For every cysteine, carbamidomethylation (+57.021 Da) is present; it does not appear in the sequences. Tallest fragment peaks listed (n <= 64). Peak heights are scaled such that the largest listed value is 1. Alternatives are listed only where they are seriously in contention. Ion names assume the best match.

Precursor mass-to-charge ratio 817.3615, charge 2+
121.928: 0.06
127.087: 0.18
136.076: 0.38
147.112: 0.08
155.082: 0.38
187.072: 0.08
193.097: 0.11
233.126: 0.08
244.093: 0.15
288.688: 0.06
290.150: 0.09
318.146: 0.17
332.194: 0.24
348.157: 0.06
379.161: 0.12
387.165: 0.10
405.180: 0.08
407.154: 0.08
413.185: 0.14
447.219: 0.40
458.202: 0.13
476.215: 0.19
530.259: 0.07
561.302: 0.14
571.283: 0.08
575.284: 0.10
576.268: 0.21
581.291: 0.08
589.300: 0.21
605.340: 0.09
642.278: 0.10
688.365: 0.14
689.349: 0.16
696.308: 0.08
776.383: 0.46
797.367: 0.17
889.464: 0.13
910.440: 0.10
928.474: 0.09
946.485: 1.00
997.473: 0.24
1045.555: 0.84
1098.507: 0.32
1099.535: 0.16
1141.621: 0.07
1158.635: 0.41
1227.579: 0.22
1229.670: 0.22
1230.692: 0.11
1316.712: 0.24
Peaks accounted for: 581.291 is y4, 696.308 is y5, 797.367 is y6, 910.440 is y7, 997.473 is y8, 1098.507 is y9, 1227.579 is y10, 187.072 is b2, 244.093 is b3, 407.154 is b4, 447.219 is y7-17^2+, 379.161 is a4, 136.076 is immonium Y
ID: DAGYETSITDYWGR, probability 99%
PTMs: none
Formula: C72H100N18O26
Theoretical neutral mass: 1632.7056 Da
Cleavages seen: 9 of 13
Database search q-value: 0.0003
Protein match: Lysophospholipase (AO090023000685, Q2UGW4)
Location: 232-245
Residues whose order the peaks leave open: D1-A2, Y11-R14
Probable second peptide in the scan: GPYSAIVGISLEDGQK, charge 2, m/z 817.42; its peaks: 147.112 is y1, 155.082 is b2, 318.146 is b3, 332.194 is y3, 405.180 is b4, 476.215 is b5, 589.300 is b6, 688.365 is b7, 689.349 is y6, 776.383 is y7, 889.464 is y8, 946.485 is y9, 1045.555 is y10, 1158.635 is y11, 1229.670 is y12, 1316.712 is y13

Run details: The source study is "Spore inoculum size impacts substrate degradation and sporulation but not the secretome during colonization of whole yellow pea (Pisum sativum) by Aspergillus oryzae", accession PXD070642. Species in the dataset: Lathyrus oleraceus and Aspergillus oryzae RIB40. Conditions of this sample: material: aqueous extract of colonized pea; time: 7 days; medium: whole yellow pea (solid-state fermentation). The protease here was trypsin. Acquisition instrument: Orbitrap Exploris 480.